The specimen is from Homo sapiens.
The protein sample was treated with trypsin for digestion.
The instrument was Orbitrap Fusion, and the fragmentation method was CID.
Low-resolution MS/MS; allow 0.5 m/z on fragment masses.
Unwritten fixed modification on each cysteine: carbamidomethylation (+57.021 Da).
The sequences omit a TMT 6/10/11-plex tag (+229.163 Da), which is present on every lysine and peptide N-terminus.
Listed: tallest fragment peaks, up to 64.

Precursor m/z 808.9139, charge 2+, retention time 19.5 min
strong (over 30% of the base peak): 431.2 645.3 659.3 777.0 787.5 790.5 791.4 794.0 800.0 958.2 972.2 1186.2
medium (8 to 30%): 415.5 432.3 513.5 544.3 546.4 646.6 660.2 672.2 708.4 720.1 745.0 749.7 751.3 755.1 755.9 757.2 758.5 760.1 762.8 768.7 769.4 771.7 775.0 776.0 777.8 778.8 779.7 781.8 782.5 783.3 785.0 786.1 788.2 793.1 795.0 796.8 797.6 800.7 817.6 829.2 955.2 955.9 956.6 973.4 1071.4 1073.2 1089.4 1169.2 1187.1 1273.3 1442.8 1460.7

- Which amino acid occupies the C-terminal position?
  R (arginine).

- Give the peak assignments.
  {"y5+": 546.4, "y6+": 645.3, "y7+": 760.1, "b3+": 544.3, "b4+": 672.2, "b7+": 972.2, "b8+": 1071.4, "b12+": 1442.8, "b5-NH3+": 783.3, "y4+ or b2+": 431.2, "y11+ or b9+": 1186.2, "parent-H2O++": 800.0, "b7+ iso1": 973.4}

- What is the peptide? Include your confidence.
  NSLQQGDVDGAQR
Estimated confidence: 0.99

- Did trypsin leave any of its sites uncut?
  None were missed.

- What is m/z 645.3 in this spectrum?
  That peak, m/z 645.3, is y6+: the last 6 residues (VDGAQR), charge 1+.

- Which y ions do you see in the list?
  y5, y6 and y7.